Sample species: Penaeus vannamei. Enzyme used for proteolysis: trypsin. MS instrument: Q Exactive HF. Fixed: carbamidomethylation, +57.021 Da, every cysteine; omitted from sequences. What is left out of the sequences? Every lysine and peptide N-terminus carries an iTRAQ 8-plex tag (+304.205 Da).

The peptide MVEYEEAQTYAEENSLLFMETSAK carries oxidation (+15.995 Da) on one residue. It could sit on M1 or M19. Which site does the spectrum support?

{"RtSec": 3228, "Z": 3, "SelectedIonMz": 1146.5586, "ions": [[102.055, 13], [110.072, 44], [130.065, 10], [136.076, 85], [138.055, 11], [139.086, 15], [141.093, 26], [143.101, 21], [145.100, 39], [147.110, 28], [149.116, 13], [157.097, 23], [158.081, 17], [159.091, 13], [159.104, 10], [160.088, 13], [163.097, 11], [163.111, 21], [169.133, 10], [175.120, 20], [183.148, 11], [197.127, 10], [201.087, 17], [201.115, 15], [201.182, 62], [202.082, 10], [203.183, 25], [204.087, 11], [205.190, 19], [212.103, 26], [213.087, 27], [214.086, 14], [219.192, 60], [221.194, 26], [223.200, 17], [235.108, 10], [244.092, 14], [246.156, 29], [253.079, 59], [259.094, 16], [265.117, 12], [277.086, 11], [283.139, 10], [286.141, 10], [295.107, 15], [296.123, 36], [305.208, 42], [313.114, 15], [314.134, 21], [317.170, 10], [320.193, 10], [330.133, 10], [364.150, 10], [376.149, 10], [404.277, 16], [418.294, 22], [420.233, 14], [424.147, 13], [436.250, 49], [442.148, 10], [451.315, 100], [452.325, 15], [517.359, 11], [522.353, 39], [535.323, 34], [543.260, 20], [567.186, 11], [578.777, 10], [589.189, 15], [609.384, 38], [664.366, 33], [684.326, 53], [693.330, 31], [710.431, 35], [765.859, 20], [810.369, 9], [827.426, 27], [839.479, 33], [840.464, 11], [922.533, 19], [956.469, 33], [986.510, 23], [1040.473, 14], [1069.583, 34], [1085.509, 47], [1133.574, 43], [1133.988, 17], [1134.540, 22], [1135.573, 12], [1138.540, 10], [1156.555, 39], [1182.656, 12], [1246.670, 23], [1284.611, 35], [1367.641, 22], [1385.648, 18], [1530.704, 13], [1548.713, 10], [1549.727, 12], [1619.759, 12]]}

The modification must be on M19, not on M1, to fit b1 at 436.250, b6 at 1085.509 and b7 at 1156.555. It is on M19, making the peptide MVEYEEAQTYAEENSLLFM[Oxidation]ETSAK.

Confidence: 0.99
Fragment matches: y1 451.32, y2 522.35, y3 609.38, y4 710.43, y5 839.48, y6 986.51, y7 1133.57, y8 1246.67, b1 436.25, b2 535.32, b3 664.37, b4 827.43, b5 956.47, b6 1085.51, b7 1156.56, b8 1284.61, b9 1385.65, b10 1548.71, b11 1619.76, y7-64 1069.58, y8-64 1182.66, b7-18 1138.54, b9-18 1367.64, b10-18 1530.70, int YAE 364.15, Imm-E 102.06, Imm-Y 136.08, b10 13C 1549.73